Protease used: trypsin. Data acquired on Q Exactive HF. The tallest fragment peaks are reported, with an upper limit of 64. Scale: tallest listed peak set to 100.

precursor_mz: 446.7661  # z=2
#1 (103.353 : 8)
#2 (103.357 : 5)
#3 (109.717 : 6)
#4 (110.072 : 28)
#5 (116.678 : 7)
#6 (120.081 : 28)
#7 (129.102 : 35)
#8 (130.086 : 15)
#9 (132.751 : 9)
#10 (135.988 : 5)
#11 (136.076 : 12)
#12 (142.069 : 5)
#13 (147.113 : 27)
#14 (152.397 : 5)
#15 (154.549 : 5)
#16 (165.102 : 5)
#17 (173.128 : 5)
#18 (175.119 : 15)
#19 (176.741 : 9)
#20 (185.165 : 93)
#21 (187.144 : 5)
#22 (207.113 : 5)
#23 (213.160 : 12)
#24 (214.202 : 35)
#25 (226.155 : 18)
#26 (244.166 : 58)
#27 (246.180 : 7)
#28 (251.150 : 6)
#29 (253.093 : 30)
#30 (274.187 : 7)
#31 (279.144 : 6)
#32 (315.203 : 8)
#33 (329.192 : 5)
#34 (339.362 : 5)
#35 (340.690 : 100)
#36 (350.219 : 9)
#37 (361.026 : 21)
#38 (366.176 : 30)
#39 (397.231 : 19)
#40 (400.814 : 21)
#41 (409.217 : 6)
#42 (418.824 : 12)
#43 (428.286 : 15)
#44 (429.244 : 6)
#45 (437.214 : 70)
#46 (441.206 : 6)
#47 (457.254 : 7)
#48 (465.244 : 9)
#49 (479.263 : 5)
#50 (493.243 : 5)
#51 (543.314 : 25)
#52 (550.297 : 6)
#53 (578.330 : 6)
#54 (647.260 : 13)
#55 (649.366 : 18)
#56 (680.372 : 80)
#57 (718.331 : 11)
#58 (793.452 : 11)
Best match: VIHDLAPK [0.99]
Molecular formula: C41H69N11O11
Mass error: -0.2 ppm
Cleavages seen: 7 of 7
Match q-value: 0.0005
Precursor neutral mass: 891.518 Da
Residues the ladder does not order: none
Identified fragments:
#1 (103.353 : 8) "?"
#2 (103.357 : 5) "?"
#3 (109.717 : 6) "?"
#4 (110.072 : 28) "Imm-H"
#5 (116.678 : 7) "?"
#6 (120.081 : 28) "?"
#7 (129.102 : 35) "y1-H2O"
#8 (130.086 : 15) "y1-NH3"
#9 (132.751 : 9) "?"
#10 (135.988 : 5) "?"
#11 (136.076 : 12) "?"
#12 (142.069 : 5) "?"
#13 (147.113 : 27) "y1"
#14 (152.397 : 5) "?"
#15 (154.549 : 5) "?"
#16 (165.102 : 5) "?"
#17 (173.128 : 5) "?"
#18 (175.119 : 15) "?"
#19 (176.741 : 9) "?"
#20 (185.165 : 93) "a2"
#21 (187.144 : 5) "?"
#22 (207.113 : 5) "?"
#23 (213.160 : 12) "b2"
#24 (214.202 : 35) "?"
#25 (226.155 : 18) "y2-H2O"
#26 (244.166 : 58) "y2"
#27 (246.180 : 7) "?"
#28 (251.150 : 6) "int IH"
#29 (253.093 : 30) "int HD"
#30 (274.187 : 7) "?"
#31 (279.144 : 6) "?"
#32 (315.203 : 8) "y3"
#33 (329.192 : 5) "?"
#34 (339.362 : 5) "?"
#35 (340.690 : 100) "y6^2"
#36 (350.219 : 9) "b3"
#37 (361.026 : 21) "?"
#38 (366.176 : 30) "int IHD"
#39 (397.231 : 19) "y7^2"
#40 (400.814 : 21) "?"
#41 (409.217 : 6) "?"
#42 (418.824 : 12) "?"
#43 (428.286 : 15) "y4"
#44 (429.244 : 6) "?"
#45 (437.214 : 70) "int HDLA"
#46 (441.206 : 6) "?"
#47 (457.254 : 7) "?"
#48 (465.244 : 9) "b4"
#49 (479.263 : 5) "int IHDL"
#50 (493.243 : 5) "?"
#51 (543.314 : 25) "y5"
#52 (550.297 : 6) "?"
#53 (578.330 : 6) "b5"
#54 (647.260 : 13) "?"
#55 (649.366 : 18) "b6"
#56 (680.372 : 80) "y6"
#57 (718.331 : 11) "?"
#58 (793.452 : 11) "y7"